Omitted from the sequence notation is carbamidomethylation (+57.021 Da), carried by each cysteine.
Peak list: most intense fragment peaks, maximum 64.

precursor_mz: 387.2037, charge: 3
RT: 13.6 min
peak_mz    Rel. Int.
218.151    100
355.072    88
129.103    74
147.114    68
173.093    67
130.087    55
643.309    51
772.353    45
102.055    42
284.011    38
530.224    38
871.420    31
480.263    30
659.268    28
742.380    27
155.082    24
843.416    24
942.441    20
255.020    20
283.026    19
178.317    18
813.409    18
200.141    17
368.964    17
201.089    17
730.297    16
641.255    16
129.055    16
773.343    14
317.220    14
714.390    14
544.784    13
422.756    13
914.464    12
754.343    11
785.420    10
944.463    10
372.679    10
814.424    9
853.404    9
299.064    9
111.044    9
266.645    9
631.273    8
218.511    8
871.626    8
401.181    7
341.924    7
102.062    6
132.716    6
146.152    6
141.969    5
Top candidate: AEDREQ[+0.9840]LVAK (0.95)
Mods: deamidation on Q6 | Elemental formula: C48H82N14O19 | Calculated monoisotopic mass: 1158.5881 Da | Bonds covered: 7 of 9 | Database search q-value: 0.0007 | Protein: Dehydrogenase/reductase SDR family member 2, mitochondrial (DHRS2, Q13268) | Organism: Homo sapiens | Neutral mass: 1158.589 Da | Order not shown by the fragments: R4-Q6
Fragment ions: Imm-E = 102.055 | y1-H2O = 129.103 | y1-NH3 = 130.087 | y1 = 147.114 | a2 = 173.093 | y2-H2O = 200.141 | b2 = 201.089 | y2 = 218.151 | y3 = 317.220 | EDR internal = 401.181 | y7^2 = 422.756 | y8^2 = 480.263 | EDRE internal = 530.224 | y9^2 = 544.784 | b6 = 730.297

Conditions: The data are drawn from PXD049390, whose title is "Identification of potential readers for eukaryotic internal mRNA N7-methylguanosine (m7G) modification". The sample analysed here came from Homo sapiens. Recorded for this sample: strain: HepG2; material: cell lysate; extract: biotinylated RNA probe streptavidin pull-down; fraction: gel band 07. Enzymatic digestion was performed using trypsin. The mass spectrometer was Orbitrap Fusion Lumos.